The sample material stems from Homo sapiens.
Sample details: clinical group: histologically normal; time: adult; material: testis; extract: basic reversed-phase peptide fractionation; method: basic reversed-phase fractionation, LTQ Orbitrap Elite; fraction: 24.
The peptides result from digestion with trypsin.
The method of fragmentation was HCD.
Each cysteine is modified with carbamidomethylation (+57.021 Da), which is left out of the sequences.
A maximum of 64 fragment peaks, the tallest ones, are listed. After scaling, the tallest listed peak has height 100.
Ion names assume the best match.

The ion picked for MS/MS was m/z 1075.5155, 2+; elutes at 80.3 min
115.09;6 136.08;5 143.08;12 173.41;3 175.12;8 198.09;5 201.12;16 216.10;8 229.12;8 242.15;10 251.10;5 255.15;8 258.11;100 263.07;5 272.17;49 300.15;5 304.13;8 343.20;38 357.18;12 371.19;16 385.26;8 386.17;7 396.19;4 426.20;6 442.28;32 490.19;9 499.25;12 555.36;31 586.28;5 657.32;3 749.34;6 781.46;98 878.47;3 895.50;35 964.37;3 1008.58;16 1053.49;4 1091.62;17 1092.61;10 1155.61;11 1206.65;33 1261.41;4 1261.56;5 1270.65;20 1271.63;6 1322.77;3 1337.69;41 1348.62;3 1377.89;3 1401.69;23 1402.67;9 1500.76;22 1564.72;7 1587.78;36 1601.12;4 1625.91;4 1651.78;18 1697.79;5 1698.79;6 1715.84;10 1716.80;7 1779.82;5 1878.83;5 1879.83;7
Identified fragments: y1 175.12, y2 272.17, y3 385.26, y4 442.28, y5 555.36, y7 781.46, y8 895.50, y9 1008.58, y10 1155.61, y11 1270.65, y12 1401.69, y14 1651.78, b2 143.08, b3 258.11, b4 371.19, b5 499.25, b6 586.28, b7 749.34, y2-NH3 255.15, y8-NH3 878.47, y10-CH4SO 1091.62, y11-CH4SO 1206.65, y12-CH4SO 1337.69, y13-CH4SO 1500.76, y14-CH4SO 1587.78, y15-CH4SO 1715.84, a2 115.09, a4 343.20, int. QS-H2O 198.09, int. DI-CO 201.12, int. QS 216.10, int. DI 229.12, int. IQ 242.15, int. SY 251.10, int. DM[Oxidation] 263.07, int. ADI 300.15, int. DIQ 357.18, int. DM[Oxidation]LN 490.19, imm Y 136.08
What it could be:
- AADIQSYMDM[Oxidation]LNPELGLPR	high
Elemental formula: C92H148N24O31S2
Theoretical neutral mass: 2149.0184 Da
Mass error: -0.9 ppm
Matched intensity: 86%
Species: Homo sapiens
Observed mass: 2149.016 Da